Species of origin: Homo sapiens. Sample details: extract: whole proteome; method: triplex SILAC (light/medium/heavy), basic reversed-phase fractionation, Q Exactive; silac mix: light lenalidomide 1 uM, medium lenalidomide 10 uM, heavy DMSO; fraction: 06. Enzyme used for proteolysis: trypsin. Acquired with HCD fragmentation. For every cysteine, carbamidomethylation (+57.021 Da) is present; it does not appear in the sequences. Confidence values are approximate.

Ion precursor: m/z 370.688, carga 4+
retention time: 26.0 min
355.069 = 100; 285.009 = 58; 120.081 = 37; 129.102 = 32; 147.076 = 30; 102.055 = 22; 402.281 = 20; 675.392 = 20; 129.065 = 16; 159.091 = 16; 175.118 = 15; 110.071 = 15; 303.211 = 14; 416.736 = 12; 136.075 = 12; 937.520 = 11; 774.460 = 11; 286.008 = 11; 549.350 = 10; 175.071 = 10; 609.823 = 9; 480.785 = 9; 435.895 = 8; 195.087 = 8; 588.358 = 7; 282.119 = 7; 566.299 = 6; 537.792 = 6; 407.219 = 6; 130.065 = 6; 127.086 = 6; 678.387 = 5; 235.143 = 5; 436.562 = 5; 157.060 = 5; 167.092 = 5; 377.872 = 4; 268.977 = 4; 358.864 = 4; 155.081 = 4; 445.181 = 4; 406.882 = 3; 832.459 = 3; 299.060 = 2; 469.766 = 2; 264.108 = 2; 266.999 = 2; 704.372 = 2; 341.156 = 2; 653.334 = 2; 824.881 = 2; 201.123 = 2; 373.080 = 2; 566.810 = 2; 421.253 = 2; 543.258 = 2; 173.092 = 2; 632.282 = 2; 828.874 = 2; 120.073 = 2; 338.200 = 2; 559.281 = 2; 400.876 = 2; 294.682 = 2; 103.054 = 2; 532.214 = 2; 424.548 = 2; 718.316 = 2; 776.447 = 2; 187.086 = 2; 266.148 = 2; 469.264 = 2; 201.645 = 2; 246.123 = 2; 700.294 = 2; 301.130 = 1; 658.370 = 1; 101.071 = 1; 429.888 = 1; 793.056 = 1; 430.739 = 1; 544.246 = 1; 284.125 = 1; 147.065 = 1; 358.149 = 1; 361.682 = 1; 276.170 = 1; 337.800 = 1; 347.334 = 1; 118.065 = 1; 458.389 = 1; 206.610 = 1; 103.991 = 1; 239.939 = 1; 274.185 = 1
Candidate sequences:
#1 SSSSGHYVSWVKR (confidence 99%)
PTMs: none
Elemental formula: C65H98N20O20
Cleavages seen: 11 of 12
Source protein: Ubiquitin carboxyl-terminal hydrolase 14 (USP14, P54578)
Fragment annotation: immonium H (110.071); immonium Y (136.075); a2 (147.076); b2-H2O (157.060); immonium W (159.091); b2 (175.071); y1 (175.118); y3++ (201.645); int. SGH-H2O (264.108); int. SGH (282.119); y4++ (294.682); y2 (303.211); y5++ (338.200); int. GHY (358.149); y8+++ (358.864); y9+++ (377.872); y3 (402.281); y10+++ (406.882); y11+++ (435.895); int. SGHY (445.181); y7++ (469.264); y8++ (537.792); y9++ (566.299); y4 (588.358); y10++ (609.823); y11++ (653.334); y5-NH3 (658.370); y5 (675.392); y6 (774.460); y7 (937.520)
Probably co-isolated: FKGPEFVRK (3+, m/z 369.88): b2 (276.170); y4 (549.350); b5 (559.281); y5 (678.387); y7 (832.459)